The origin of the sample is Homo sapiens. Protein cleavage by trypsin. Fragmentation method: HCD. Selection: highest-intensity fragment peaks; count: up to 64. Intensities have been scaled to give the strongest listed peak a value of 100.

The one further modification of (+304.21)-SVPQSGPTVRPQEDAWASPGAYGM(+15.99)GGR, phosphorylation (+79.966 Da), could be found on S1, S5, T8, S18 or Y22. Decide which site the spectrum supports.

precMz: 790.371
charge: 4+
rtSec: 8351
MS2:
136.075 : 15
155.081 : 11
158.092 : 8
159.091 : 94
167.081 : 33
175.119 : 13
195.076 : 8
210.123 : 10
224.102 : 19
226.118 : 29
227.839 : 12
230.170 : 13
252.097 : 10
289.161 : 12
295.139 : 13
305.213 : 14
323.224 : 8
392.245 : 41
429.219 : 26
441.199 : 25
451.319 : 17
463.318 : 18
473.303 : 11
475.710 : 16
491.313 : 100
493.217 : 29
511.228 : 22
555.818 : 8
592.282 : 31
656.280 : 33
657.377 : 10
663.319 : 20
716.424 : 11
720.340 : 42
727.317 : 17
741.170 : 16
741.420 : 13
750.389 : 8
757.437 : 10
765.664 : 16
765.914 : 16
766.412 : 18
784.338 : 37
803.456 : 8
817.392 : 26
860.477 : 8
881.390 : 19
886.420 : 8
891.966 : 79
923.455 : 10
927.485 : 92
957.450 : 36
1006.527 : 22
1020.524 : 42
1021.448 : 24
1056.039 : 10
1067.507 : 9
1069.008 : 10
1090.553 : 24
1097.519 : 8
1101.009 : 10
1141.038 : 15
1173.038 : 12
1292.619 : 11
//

The peptide is (+304.21)-SVPQSGPTVRPQEDAWAS(+79.97)PGAYGM(+15.99)GGR; the site is S18. S18 fits y9^2 at 441.199, y6 at 656.280 and y8 at 784.338; the alternative, Y22, fails to. When tested against b14^2 at 891.966, b15^2 at 927.485 and b16^2 at 1020.524, the placement at S18 holds and the placement at T8 does not. Ion(s) b14^2 at 891.966, b15^2 at 927.485 and b16^2 at 1020.524: match for S18, no match for S5.

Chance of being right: 0.99
Annotation: b2 = 491.313 | imm(W) = 159.091 | b15^2 = 927.485 | b14^2 = 891.966 | y8-64 = 720.340 | b16^2 = 1020.524 | b1 = 392.245 | y8 = 784.338 | y6 = 656.280 | y6-64 = 592.282 | y5 = 493.217 | internal-PQ = 226.118 | y9-64 = 817.392 | y5-64 = 429.219 | y9^2 = 441.199 | y11-98 = 1021.448 | b18-98^2 = 1090.553 | y11-98^2 = 511.228 | y7-64 = 663.319 | y9 = 881.390 | a2 = 463.318 | y7 = 727.317 | y10-98^2 = 475.710 | imm(Y) = 136.075 | whole tag = 305.213 | y1 = 175.119 | y23-98^2 = 1173.038 | y3 = 289.161 | b2-18 = 473.303 | internal-GP = 155.081 | b4 = 716.424 | y21-98^2 = 1101.009 | b10^2 = 657.377 | b17^2 = 1056.039 | y1-17 = 158.092 | b5 = 803.456 | b6 = 860.477